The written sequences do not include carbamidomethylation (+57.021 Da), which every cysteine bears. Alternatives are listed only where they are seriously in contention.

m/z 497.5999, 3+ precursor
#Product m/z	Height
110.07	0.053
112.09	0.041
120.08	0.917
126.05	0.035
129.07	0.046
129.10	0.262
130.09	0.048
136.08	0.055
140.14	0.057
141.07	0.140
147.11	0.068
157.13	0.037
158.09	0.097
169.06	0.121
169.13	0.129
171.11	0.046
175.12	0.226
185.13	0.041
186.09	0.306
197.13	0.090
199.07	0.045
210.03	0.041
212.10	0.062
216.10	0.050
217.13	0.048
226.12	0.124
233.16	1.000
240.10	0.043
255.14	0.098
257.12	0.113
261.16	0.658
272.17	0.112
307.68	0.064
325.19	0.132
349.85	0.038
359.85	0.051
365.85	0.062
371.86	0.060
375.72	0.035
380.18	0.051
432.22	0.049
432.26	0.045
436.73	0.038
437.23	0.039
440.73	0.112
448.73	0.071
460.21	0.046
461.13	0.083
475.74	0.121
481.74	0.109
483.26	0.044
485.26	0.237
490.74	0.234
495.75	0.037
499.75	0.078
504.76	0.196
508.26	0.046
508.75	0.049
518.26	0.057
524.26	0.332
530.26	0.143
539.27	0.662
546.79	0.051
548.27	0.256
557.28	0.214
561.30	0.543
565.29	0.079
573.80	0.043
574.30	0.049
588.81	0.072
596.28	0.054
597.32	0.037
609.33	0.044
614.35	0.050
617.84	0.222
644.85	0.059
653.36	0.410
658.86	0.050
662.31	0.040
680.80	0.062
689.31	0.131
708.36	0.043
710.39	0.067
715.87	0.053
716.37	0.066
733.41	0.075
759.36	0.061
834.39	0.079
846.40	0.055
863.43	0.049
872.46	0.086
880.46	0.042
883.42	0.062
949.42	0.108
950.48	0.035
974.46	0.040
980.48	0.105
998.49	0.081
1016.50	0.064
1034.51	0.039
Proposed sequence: ANALIQHEWRPR
Estimated confidence: fairly confident, 90%
Modifications: none; Elemental formula: C66H103N23O17; Calculated monoisotopic mass: 1489.7902 Da; Precursor mass error: -8.3 ppm; Bond coverage: 9 of 11; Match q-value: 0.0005; Source protein: Uncharacterized protein (LOC100170756, I1N628); Order not shown by the fragments: H7-E8, W9-R10
Explained peaks: 561.30 -> y8^2, 653.36 -> y10^2, 186.09 -> b2, 175.12 -> y1, 617.84 -> y9^2, 504.76 -> y7^2, 169.06 -> b2-17, 257.12 -> b3, 440.73 -> y6^2, 272.17 -> y2, 255.14 -> y2-17, 158.09 -> a2, 710.39 -> y11^2, 307.68 -> y4^2, 644.85 -> y10-17^2, 110.07 -> imm H, 614.35 -> y4, 863.43 -> y6-17, 432.22 -> y6-17^2, 609.33 -> y9-17^2, 240.10 -> b3-17, 880.46 -> y6, 112.09 -> imm R-17, 495.75 -> y7-18^2, 597.32 -> y4-17

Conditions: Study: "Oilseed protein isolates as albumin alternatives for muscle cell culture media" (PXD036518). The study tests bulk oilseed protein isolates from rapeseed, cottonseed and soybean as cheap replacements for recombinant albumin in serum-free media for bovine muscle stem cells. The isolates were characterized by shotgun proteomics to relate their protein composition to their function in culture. Sample details: organism: Glycine max; material: soybean protein isolate; extract: alkaline extraction, acid precipitation, soluble at pH 7.2, ultrafiltration 3 kDa. Enzyme used for proteolysis: trypsin. MS instrument: Orbitrap Exploris 480 | fragmentation: HCD.